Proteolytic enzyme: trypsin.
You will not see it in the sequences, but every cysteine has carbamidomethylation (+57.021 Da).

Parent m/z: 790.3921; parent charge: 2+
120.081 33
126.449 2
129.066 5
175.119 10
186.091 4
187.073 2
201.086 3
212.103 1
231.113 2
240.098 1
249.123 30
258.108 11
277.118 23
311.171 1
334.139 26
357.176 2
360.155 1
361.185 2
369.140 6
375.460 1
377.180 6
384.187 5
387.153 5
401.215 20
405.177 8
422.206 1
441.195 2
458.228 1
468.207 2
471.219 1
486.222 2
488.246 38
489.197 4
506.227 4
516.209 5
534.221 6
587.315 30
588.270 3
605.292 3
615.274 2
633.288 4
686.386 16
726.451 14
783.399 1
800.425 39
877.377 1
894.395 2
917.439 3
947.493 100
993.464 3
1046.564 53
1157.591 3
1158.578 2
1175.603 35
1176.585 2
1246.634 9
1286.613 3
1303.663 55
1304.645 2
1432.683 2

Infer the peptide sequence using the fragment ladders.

A neutral mass of 1578.770 Da follows from the precursor at m/z 790.3921 with charge 2+.

From the C-terminus, the y series, with water plus one proton (19.018) as its origin:
y1 175.119: +156.101 = R
y3 401.215: +226.096 = a gap, perhaps E + P
y4 488.246: +87.031 = S
y5 587.315: +99.069 = V
y6 686.386: +99.071 = V
y7 800.425: +114.039 = N
y8 947.493: +147.068 = F
y9 1046.564: +99.071 = V
y10 1175.603: +129.039 = E
y11 1246.634: +71.031 = A
y12 1303.663: +57.029 = G
The last y ion falls 276.11 short of MH+, which corresponds to a gap, perhaps E + F

b series read N-terminus first; origin at a proton (1.007):
b2 277.118: +276.111 = a gap, perhaps E + F
b3 334.139: +57.021 = G
b4 405.177: +71.038 = A
b5 534.221: +129.044 = E
b6 633.288: +99.067 = V
b8 894.395: +261.107 = a gap, perhaps F + N
b9 993.464: +99.069 = V

Sequence with mass gaps: (276.111 Da)GAEVFNVVS(226.096 Da)R.

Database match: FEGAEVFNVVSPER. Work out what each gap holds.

The gap of 276.111 is FE, calculated 276.111.
The gap of 226.096 is PE, calculated 226.095.
Calculated mass 1578.768 Da; observed 1578.770 Da.

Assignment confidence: 99%
What each peak is: y8 947.49; y12 1303.66; y9 1046.56; y7 800.43; y4 488.25; y10 1175.60; imm. F 120.08; a2 249.12; y5 587.32; b3 334.14; b2 277.12; y3 401.22; y6 686.39; int EGA 258.11; y1 175.12; y11 1246.63; b4 405.18; a4 377.18; b5 534.22; int GA 129.07; y3-NH3 384.19; int EGAE 387.15; b5-H2O 516.21; b6 633.29; a5 506.23; int AE 201.09; a6 605.29; b9 993.46; y10-H2O 1157.59; int VFN 361.19; int GAEV 357.18; y10-NH3 1158.58; b6-H2O 615.27; b8 894.40; int EG 187.07; b8-NH3 877.38; int EGA-H2O 240.10; y7-NH3 783.40; y4-NH3 471.22